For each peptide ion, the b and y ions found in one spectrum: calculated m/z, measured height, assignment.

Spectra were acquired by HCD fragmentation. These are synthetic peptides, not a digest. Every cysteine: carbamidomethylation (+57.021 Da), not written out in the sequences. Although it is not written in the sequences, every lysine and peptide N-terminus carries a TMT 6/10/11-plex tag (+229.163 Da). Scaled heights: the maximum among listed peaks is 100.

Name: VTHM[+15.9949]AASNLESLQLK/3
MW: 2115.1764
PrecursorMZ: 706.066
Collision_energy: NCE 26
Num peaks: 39
284.176 3 b(3)²⁺
309.213 5 y(3)²⁺
329.239 2 b(1)
357.694 17 b(4)²⁺
365.755 3 y(4)²⁺
376.276 80 y(1)
393.212 30 b(5)²⁺
409.271 2 y(5)²⁺
428.731 36 b(6)²⁺
430.286 3 b(2)
472.247 15 b(7)²⁺
473.792 2 y(6)²⁺
489.360 86 y(2)
529.269 69 b(8)²⁺
567.345 10 b(3)
585.811 84 b(9)²⁺
617.418 95 y(3)
650.332 100 b(10)²⁺
693.848 57 b(11)²⁺
714.381 4 b(4)
730.502 33 y(4)
750.390 16 b(12)²⁺
785.418 5 b(5)
814.419 44 b(13)²⁺
817.534 72 y(5)
856.455 9 b(6)
870.961 14 b(14)²⁺
943.487 5 b(7)
946.577 46 y(6)
1057.530 5 b(8)
1059.661 10 y(7)
1170.614 4 b(9)
1173.704 7 y(8)
1260.736 8 y(9)
1299.656 4 b(10)
1331.773 3 y(10)
1386.688 1 b(11)
1402.810 2 y(11)
1499.773 2 b(12)

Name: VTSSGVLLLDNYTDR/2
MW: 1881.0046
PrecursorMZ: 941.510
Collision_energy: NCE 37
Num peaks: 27
175.119 100 y(1)
290.146 5 y(2)
329.239 48 b(1)
391.194 5 y(3)
430.286 20 b(2)
517.318 13 b(3)
554.257 6 y(4)
604.350 11 b(4)
661.372 26 b(5)
668.300 100 y(5)
760.440 43 b(6)
783.327 9 y(6)
873.524 41 b(7)
896.411 8 y(7)
986.608 21 b(8)
1009.495 8 y(8)
1099.692 6 b(9)
1122.579 9 y(9)
1214.719 19 b(10)
1221.647 3 y(10)
1278.669 7 y(11)
1328.762 3 b(11)
1365.701 7 y(12)
1452.733 11 y(13)
1491.826 1 b(12)
1553.781 23 y(14)
1707.900 6 b(14)

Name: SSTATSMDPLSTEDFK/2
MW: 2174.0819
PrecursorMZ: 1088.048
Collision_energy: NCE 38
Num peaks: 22
317.202 26 b(1)
376.276 40 y(1)
404.234 24 b(2)
505.282 38 b(3)
523.344 100 y(2)
576.319 36 b(4)
638.371 22 y(3)
677.367 27 b(5)
764.399 23 b(6)
767.414 11 y(4)
868.461 13 y(5)
895.439 7 b(7)
955.493 14 y(6)
1010.466 72 b(8)
1068.578 3 y(7)
1107.519 3 b(9)
1165.630 40 y(8)
1220.603 3 b(10)
1280.657 4 y(9)
1307.635 1 b(11)
1411.698 1 y(10)
1498.730 1 y(11)

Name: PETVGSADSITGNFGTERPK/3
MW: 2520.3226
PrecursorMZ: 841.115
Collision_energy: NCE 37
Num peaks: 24
315.218 26 y(3)²⁺
376.276 55 y(1)
456.266 57 b(2)
473.328 100 y(2)
557.313 61 b(3)
589.330 11 y(8)²⁺
617.841 18 y(9)²⁺
629.430 21 y(3)
656.382 72 b(4)
668.365 41 y(10)²⁺
713.403 42 b(5)
768.423 72 y(12)²⁺
800.435 37 b(6)
825.936 23 y(13)²⁺
871.472 18 b(7)
916.541 34 y(6)
933.481 51 y(16)²⁺
983.016 16 y(17)²⁺
986.499 92 b(8)
1033.539 21 y(18)²⁺
1073.531 56 b(9)
1186.615 16 b(10)
1234.674 27 y(9)
1335.722 36 y(10)

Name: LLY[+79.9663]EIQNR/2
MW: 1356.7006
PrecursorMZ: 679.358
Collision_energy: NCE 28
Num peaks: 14
175.119 68 y(1)
289.162 71 y(2)
343.254 100 b(1)
417.220 34 y(3)
456.338 38 b(2)
530.305 48 y(4)
659.347 13 y(5)
699.368 14 b(3)
828.411 62 b(4)
902.377 22 y(6)
941.495 50 b(5)
1015.461 60 y(7)
1069.553 53 b(6)
1183.596 33 b(7)

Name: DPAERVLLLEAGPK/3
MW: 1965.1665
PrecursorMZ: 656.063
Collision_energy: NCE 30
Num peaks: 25
237.168 5 y(2)²⁺
265.679 3 y(3)²⁺
345.197 76 b(1)
376.276 11 y(1)
399.719 9 b(5)²⁺
449.253 4 b(6)²⁺
473.328 18 y(2)
505.795 5 b(7)²⁺
513.287 3 b(3)
530.350 29 y(3)
562.337 11 b(8)²⁺
601.387 32 y(4)
618.879 17 b(9)²⁺
662.929 16 y(10)²⁺
683.401 45 b(10)²⁺
718.919 20 b(11)²⁺
727.451 1 y(11)²⁺
730.430 14 y(5)
747.430 14 b(12)²⁺
795.956 1 b(13)²⁺
811.496 100 y(13)²⁺
843.514 8 y(6)
956.598 4 y(7)
1069.682 1 y(8)
1168.750 3 y(9)